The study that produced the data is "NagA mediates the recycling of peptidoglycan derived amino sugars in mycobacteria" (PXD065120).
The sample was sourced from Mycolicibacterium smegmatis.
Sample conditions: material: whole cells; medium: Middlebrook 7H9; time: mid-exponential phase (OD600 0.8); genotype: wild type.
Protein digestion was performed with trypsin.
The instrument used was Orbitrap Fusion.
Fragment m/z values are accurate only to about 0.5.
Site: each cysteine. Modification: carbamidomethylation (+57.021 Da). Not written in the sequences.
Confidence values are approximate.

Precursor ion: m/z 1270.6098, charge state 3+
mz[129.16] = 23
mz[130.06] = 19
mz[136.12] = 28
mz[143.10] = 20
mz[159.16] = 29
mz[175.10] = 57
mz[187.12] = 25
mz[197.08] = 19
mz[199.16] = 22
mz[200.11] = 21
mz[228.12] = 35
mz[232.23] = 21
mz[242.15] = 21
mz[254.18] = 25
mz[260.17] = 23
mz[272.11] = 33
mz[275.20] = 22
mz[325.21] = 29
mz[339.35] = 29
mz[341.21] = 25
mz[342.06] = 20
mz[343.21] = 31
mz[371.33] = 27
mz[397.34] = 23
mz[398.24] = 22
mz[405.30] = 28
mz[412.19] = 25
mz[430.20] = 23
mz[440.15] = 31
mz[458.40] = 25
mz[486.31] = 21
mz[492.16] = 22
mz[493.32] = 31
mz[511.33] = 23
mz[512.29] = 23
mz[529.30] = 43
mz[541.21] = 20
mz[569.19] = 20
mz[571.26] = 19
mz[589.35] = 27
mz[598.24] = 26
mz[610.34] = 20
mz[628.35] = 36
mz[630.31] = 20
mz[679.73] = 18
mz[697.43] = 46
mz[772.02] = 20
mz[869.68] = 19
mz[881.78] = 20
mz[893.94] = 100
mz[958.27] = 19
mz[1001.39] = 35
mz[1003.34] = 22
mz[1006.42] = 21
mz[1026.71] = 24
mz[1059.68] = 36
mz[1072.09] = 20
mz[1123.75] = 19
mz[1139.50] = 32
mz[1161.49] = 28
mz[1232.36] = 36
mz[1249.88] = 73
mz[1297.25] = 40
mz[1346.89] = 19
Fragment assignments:
175.10 → y1 +R
697.43 → y7
893.94 → y16(2+)
1001.39 → y18(2+) +SQ
1139.50 → y20(2+) +FE
1232.36 → y21(2+) +W
272.11 → b3 +GIT
343.21 → b4 +A
430.20 → b5 +S
529.30 → b6 +V
628.35 → b7 +V
228.12 → y2-H2O
486.31 → y5-NH3
254.18 → b3-H2O
325.21 → b4-H2O
412.19 → b5-H2O
511.33 → b6-H2O
610.34 → b7-H2O
143.10 → a2
136.12 → imm(Y)
159.16 → imm(W)
Assignment: GITASVVSM[Oxidation]PCVEWFESQPEEYRDSVLPPAVSAR
Confidence: very likely, 90%
Next best: none
Modified residues: oxidation on M9 | Elemental formula: C167H257N43O55S2 | Precursor mass error: -0.0 ppm | Bond coverage: 11 of 33 | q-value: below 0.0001 | Species: Mycolicibacterium smegmatis | Measured neutral mass: 3808.808 Da | Residues whose order the peaks leave open: G1-T3, S8-E13, F15-E16, S17-Q18, P19-L27, P28-A33